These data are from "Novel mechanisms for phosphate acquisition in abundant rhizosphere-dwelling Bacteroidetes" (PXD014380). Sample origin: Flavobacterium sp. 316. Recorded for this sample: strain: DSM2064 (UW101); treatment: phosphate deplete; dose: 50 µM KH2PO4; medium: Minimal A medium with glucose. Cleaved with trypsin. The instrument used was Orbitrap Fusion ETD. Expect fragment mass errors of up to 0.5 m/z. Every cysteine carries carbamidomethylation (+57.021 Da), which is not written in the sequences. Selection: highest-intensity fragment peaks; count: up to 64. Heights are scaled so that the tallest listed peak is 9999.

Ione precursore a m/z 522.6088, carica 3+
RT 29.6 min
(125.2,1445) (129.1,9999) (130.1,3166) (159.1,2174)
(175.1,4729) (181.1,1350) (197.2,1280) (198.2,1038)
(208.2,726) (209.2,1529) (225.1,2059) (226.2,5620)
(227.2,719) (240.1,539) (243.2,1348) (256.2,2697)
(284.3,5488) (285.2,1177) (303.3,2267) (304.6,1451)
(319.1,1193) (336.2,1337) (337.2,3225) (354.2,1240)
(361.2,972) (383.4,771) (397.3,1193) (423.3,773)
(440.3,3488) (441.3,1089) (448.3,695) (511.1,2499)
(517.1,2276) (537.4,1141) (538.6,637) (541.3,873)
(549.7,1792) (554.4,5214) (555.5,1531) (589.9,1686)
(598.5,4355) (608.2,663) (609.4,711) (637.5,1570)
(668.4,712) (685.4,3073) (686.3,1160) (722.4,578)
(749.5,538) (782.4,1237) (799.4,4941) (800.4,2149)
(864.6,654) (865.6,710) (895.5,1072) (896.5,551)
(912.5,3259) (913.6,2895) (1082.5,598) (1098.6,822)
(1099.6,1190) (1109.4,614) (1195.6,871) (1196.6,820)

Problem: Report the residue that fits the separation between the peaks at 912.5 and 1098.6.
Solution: Measured gap 186.1 versus residue mass 186.1: a match to tryptophan (W).

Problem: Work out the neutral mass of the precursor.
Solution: Subtract 1.00728 from the m/z and multiply the result by 3: 1564.805 Da.

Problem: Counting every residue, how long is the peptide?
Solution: 12 amino acid residues.

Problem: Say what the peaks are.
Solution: y1 175.1, y2 303.3, y3 440.3, y4 554.4, y5 685.4, y6 799.4, y7 912.5, y8 1098.6, y8++ 549.7, y9 1195.6, y9++ 598.5, b2 243.2, y3-NH3 423.3, y4-NH3 537.4, y5-NH3 668.4, y6-NH3 782.4, y7-NH3 895.5, b2-H2O 225.1, b3-NH3 354.2, b6-H2O 749.5, b7-NH3 864.6, immonium W 159.1, y4 iso1 555.5, y5 iso1 686.3, y6 iso1 800.4, y7-NH3 iso1 896.5, y9 iso1 1196.6

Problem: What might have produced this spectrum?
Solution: QNKPWLNMNHKR
P(correct): 99%
Close rivals: none